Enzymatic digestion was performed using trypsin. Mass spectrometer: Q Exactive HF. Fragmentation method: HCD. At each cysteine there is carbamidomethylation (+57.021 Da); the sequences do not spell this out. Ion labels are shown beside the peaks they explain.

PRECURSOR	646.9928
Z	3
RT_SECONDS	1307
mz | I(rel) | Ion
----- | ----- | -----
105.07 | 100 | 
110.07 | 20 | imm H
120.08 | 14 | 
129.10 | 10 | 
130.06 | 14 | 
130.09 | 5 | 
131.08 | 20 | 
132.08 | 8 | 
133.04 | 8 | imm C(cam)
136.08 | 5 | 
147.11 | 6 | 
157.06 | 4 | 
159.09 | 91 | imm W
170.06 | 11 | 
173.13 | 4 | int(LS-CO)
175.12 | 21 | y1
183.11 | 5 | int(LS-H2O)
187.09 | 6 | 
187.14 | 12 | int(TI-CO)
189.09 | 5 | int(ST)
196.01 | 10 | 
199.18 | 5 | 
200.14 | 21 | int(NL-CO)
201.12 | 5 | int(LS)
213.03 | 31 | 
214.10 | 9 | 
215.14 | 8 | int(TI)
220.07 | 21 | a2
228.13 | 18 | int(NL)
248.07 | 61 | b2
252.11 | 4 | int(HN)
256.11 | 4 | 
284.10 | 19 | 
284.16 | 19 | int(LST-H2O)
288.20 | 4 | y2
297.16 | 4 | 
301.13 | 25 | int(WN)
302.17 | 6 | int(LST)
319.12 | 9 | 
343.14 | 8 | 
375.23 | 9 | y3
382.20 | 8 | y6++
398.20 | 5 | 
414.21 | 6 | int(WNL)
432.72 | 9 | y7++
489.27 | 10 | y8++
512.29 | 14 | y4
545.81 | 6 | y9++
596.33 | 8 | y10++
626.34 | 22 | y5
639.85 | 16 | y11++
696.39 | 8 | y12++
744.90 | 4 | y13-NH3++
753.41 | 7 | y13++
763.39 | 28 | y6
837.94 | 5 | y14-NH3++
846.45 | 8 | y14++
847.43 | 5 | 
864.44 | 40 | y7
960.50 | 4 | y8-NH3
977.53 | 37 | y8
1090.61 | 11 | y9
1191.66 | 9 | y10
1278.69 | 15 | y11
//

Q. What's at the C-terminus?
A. That is arginine (R).

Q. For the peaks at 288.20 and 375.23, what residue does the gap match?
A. That is a gap of 87.03, so it matches serine (S) (residue mass 87.03).

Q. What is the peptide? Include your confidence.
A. SCWNLSTILTHNHSLR [99%]

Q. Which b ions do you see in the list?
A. b2.

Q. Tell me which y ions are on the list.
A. y1, y2, y3, y4, y5, y6, y7, y8, y9, y10, y11, y12, y13 and y14.